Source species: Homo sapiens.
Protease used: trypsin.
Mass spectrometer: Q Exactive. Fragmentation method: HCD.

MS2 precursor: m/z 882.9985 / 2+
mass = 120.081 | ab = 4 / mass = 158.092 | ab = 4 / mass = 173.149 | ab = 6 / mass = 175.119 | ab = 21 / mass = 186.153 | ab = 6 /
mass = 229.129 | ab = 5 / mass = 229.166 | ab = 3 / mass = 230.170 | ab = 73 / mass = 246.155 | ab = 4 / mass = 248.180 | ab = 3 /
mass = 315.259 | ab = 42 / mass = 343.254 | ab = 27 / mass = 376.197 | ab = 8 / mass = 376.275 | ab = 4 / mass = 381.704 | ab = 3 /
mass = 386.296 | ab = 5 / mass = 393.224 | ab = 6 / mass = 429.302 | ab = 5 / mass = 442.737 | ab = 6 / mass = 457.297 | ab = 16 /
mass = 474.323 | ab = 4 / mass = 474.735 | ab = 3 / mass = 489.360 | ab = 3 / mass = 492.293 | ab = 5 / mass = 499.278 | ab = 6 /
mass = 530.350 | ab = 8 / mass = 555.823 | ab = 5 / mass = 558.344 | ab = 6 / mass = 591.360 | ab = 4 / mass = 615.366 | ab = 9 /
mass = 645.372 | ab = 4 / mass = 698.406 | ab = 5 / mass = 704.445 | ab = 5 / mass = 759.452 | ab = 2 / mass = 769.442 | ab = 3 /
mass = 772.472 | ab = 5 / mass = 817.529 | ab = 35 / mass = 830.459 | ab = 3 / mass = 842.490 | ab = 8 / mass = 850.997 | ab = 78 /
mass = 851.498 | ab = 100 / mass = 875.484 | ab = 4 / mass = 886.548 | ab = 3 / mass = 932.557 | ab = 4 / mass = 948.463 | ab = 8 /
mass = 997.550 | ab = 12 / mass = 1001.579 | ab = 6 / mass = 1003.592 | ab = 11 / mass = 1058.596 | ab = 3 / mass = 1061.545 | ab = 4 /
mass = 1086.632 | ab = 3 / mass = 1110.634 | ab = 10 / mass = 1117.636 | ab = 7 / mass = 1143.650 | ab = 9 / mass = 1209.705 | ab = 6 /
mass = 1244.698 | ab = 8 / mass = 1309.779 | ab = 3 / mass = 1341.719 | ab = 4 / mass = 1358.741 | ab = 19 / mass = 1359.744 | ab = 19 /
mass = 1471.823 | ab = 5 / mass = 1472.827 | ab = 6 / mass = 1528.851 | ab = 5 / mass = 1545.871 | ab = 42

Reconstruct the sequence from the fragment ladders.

Precursor m/z 882.9985, charge 2+, neutral mass 1763.982 Da.

Reading from the C-terminal end, the y series starts at water plus a proton (19.018):
y1 175.119: +156.101 = R
y2 246.155: +71.036 = A
y3 393.224: +147.069 = F
y4 492.293: +99.069 = V
y5 591.360: +99.067 = V
y6 704.445: +113.085 = L/I
y7 817.529: +113.084 = L/I
y8 932.557: +115.028 = D
y9 1003.592: +71.035 = A
From the final y ion to the whole peptide (MH+): 761.40 = a gap (residues unknown)

The b series is read from the N-terminus and starts from a proton (1.007):
b1 343.254: +342.247 = L/I with the terminal +229.16
b2 457.297: +114.043 = N
b3 558.344: +101.047 = T
b4 615.366: +57.022 = G
b(n) 948.463: +333.097 = a mass that would fit M(+15.99) + W
b(n) 1061.545: +113.082 = L/I

The complement of y 1003.592 lies 147.04 from b 615.366: M(+15.99)

Assigned peptide [TMT6plex]-INTGM[Oxidation]ADILVVFAR, theoretical mass 1763.981 Da. The masses do not tell L from I, so that choice is not read from the ladders.

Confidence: 0.99
Fragment annotation: [(851.498, "prec-CH4SO²⁺ M+1"), (850.997, "prec-CH4SO²⁺"), (230.170, "whole tag"), (315.259, "a1"), (817.529, "y7"), (343.254, "b1"), (175.119, "y1"), (1359.744, "y13-CH4SO M+1"), (1358.741, "y13-CH4SO"), (457.297, "b2"), (997.550, "b8-CH4SO"), (1003.592, "y9"), (1110.634, "b9-CH4SO"), (615.366, "b4"), (1143.650, "y11-CH4SO"), (948.463, "b7"), (530.350, "a3"), (376.197, "y3-NH3"), (1244.698, "y12-CH4SO"), (558.344, "b3"), (1209.705, "b10-CH4SO"), (393.224, "y3"), (429.302, "a2"), (492.293, "y4"), (229.129, "y2-NH3"), (704.445, "y6"), (698.406, "b5-CH4SO"), (158.092, "y1-NH3"), (1061.545, "b8"), (120.081, "imm. F"), (591.360, "y5"), (932.557, "y8"), (246.155, "y2"), (1086.632, "y10-CH4SO"), (769.442, "b6-CH4SO")]